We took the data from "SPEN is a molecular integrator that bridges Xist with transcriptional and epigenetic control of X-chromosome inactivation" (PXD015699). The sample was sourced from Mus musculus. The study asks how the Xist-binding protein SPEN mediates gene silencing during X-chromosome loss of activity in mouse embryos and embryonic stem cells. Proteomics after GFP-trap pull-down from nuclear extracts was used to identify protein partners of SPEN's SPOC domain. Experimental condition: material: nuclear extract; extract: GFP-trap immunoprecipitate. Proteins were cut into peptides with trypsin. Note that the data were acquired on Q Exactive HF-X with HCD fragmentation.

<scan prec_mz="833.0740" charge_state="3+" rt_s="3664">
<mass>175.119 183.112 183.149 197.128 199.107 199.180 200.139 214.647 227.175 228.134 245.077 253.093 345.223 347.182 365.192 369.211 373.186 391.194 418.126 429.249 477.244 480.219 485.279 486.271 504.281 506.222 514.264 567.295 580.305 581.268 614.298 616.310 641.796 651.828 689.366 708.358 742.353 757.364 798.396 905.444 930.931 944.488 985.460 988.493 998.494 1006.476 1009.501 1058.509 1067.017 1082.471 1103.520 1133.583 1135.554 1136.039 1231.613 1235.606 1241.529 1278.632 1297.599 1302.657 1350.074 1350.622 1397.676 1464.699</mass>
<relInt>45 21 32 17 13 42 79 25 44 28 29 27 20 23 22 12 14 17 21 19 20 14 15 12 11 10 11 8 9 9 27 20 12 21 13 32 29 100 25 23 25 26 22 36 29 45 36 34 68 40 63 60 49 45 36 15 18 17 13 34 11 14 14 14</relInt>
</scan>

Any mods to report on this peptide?
No, none.

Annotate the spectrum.
175.12 (y1), 200.14 (a2), 228.13 (b2), 253.09 (internal HD), 347.18 (b3-H2O), 365.19 (b3), 373.19 (y3-NH3), 477.24 (y4), 480.22 (b4), 506.22 (b9++), 581.27 (b5), 614.30 (y5), 616.31 (y10++), 651.83 (y11++), 742.35 (y6), 757.36 (y20+++), 988.49 (y8), 1009.50 (y18++), 1058.51 (y19-NH3++), 1067.02 (y19++), 1082.47 (b10), 1103.52 (y9), 1135.55 (y20++), 1231.61 (y10), 1302.66 (y11)

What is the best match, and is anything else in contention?
NIHDTSDLDAIAKDVFQHSQSR
Probability: 99%